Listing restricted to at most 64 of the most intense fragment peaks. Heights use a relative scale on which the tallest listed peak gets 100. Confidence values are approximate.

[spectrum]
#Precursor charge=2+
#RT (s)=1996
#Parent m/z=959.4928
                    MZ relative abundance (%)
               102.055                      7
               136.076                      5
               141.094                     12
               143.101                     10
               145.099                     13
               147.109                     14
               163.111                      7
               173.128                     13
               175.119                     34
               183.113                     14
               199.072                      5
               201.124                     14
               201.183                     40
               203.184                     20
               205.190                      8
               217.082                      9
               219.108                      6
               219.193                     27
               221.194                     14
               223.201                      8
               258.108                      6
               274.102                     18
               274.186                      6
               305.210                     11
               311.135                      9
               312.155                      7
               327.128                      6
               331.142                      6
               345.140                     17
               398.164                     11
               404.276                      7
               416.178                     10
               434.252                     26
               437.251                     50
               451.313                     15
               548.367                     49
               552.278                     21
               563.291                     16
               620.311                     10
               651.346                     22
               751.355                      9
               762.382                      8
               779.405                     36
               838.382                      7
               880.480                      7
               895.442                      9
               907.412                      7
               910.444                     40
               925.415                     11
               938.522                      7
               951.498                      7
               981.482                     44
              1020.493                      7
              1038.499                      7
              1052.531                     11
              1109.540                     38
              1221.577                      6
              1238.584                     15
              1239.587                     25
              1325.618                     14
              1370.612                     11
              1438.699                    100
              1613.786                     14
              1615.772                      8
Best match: (+304.21)-EEGMSSISNMPK(+304.21)
Confidence: 99%
Modifications: an iTRAQ 8-plex tag on the N-terminus and an iTRAQ 8-plex tag on K12
Molecular formula: C66[13C]14H136N20[15N]2O27S2
Mass error: -4.5 ppm
Intensity explained: 21%
Backbone bonds with an ion: 10 of 11
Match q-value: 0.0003
Protein: Aminopeptidase (C7M84_014558, A0A423ST31)
Residues: 259-270
Measured neutral mass: 1916.971 Da
Stretches of unproven order: S8-N9
Peak identities: 451.313 -> y1, 548.367 -> y2, 880.480 -> y5, 434.252 -> b1, 563.291 -> b2, 620.311 -> b3, 751.355 -> b4, 838.382 -> b5, 925.415 -> b6, 1038.499 -> b7, 1239.587 -> b9, 1370.612 -> b10, 907.412 -> b6-18, 1020.493 -> b7-18, 102.055 -> imm. E, 305.210 -> intact tag

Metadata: The sample analysed here came from Penaeus vannamei. The sample: material: hepatopancreas; treatment: white spot syndrome virus infection; time: 12 h post infection. Proteins were subjected to digestion with trypsin. Spectra were acquired on Q Exactive HF.